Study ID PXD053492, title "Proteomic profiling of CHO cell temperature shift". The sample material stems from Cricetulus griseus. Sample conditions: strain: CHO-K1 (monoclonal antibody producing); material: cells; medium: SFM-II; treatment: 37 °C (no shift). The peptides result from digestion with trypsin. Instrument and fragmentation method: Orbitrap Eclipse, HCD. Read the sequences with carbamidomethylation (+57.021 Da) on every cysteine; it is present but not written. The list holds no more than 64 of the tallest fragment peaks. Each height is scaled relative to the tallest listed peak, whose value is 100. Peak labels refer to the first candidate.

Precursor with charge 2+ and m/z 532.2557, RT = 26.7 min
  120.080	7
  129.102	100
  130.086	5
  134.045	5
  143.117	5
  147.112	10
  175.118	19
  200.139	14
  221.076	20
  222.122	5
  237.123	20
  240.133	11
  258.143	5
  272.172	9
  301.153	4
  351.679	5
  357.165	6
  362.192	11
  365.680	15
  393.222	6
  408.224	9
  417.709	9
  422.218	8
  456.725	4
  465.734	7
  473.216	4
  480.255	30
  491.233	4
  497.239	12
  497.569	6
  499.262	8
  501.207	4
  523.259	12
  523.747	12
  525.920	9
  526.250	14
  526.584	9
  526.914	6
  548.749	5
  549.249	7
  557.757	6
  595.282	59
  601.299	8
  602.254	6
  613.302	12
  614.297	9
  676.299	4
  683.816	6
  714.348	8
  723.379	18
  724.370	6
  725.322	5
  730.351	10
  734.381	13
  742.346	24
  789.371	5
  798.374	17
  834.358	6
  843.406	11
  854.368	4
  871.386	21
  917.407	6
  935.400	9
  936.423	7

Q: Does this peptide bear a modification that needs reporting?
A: No, there is none to report.

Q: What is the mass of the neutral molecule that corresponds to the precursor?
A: Multiplying (m/z − 1.00728) by 2 gives a neutral mass of 1062.497 Da.

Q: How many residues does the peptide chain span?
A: Residue count: 9.

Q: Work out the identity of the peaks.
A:
mz,ion
134.045,y1
221.076,y2
834.358,y7
935.400,y8
601.299,b5
301.153,b5++
730.351,b6
365.680,b6++
422.218,b7++
465.734,b8++
917.407,y8-H2O
357.165,b6-NH3++
456.725,b8-H2O++
523.259,precursor-H2O++
523.747,precursor-NH3++
120.080,imm(F)

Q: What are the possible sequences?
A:
  KTFSHELSD (0.99)

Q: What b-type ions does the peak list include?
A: b5, b6, b7 and b8.

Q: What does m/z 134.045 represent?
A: m/z 134.045 = y1; the last residue (D), charge 1+.

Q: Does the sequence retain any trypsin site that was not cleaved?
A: 1, C-terminal to K1.